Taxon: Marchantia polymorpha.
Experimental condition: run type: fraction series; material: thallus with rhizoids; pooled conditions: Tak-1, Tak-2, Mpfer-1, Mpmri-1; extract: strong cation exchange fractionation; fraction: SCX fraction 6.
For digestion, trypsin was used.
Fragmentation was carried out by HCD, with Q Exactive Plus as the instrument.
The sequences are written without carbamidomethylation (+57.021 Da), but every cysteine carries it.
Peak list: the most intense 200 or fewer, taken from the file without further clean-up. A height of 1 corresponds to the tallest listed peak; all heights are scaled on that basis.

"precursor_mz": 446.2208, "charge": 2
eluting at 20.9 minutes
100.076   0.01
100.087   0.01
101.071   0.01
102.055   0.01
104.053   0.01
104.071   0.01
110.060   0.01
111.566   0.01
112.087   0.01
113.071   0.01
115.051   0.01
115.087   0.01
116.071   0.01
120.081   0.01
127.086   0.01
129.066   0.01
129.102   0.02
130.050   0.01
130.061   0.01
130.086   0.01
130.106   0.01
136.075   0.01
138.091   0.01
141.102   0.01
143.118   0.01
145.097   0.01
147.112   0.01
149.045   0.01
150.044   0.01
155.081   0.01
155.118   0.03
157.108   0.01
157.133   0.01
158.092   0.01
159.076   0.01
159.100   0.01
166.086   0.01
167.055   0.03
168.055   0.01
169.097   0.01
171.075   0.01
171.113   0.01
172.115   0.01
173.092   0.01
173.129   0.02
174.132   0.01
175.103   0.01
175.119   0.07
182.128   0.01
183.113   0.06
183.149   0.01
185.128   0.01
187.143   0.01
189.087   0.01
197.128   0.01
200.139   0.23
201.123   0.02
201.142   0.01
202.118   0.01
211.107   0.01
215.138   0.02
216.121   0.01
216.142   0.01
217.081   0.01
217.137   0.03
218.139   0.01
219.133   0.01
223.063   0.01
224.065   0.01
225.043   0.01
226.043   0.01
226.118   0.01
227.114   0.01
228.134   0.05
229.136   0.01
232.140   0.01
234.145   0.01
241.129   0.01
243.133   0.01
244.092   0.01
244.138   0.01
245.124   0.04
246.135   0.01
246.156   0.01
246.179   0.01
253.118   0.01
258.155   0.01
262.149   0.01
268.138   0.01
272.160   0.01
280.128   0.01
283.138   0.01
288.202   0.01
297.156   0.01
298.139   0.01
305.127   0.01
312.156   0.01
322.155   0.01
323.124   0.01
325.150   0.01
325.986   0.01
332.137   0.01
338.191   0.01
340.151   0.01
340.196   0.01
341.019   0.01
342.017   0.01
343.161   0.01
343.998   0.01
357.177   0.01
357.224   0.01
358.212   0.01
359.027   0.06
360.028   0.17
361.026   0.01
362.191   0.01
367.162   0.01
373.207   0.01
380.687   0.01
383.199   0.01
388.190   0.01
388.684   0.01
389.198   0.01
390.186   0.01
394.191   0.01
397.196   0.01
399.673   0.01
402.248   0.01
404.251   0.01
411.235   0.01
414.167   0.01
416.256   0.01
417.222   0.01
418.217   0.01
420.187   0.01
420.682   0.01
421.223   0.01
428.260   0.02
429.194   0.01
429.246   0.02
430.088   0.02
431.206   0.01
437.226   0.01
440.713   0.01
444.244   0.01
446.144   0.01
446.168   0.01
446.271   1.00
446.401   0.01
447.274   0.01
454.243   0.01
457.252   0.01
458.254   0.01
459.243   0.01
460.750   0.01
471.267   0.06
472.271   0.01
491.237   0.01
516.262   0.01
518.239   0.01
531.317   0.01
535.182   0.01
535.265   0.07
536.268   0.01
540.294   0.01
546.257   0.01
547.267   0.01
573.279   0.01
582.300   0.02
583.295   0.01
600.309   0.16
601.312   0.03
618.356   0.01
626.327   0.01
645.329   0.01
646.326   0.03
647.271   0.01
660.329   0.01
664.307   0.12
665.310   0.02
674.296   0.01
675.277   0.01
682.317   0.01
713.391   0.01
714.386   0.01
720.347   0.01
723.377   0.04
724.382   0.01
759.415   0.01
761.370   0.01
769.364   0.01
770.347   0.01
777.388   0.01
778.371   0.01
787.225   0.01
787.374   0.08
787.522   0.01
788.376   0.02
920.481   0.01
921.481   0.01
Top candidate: NLENVM[+15.9949]R
How sure: confident, 99%
Close rivals: none found
PTMs: oxidation on M6
Molecular formula: C35H62N12O13S
Matched intensity: 30%
Bonds covered: 6 of 6
Protein's organism: Marchantia polymorpha
Measured neutral mass: 890.427 Da
Peak annotations:
- 102.055: Imm-E
- 104.053: Imm-M
- 112.087: Imm-R-NH3
- 157.108: y1-H2O
- 158.092: y1-NH3
- 175.119: y1
- 200.139: a2
- 201.142: a2 13C
- 211.107: b2-NH3
- 228.134: b2
- 229.136: b2 13C
- 258.155: y2-CH4SO
- 268.138: y4^2
- 305.127: y2-NH3
- 322.155: y2
- 325.150: int ENV-H2O
- 340.151: b3-NH3
- 343.161: int ENV
- 357.177: b3
- 357.224: y3-CH4SO
- 380.687: y6-NH3^2
- 389.198: y6^2
- 421.223: y3
- 471.267: y4-CH4SO
- 472.271: y4-CH4SO 13C
- 518.239: y4-NH3
- 535.265: y4
- 536.268: y4 13C
- 600.309: y5-CH4SO
- 601.312: y5-CH4SO 13C
- 664.307: y5
- 665.310: y5 13C
- 713.391: y6-CH4SO
- 777.388: y6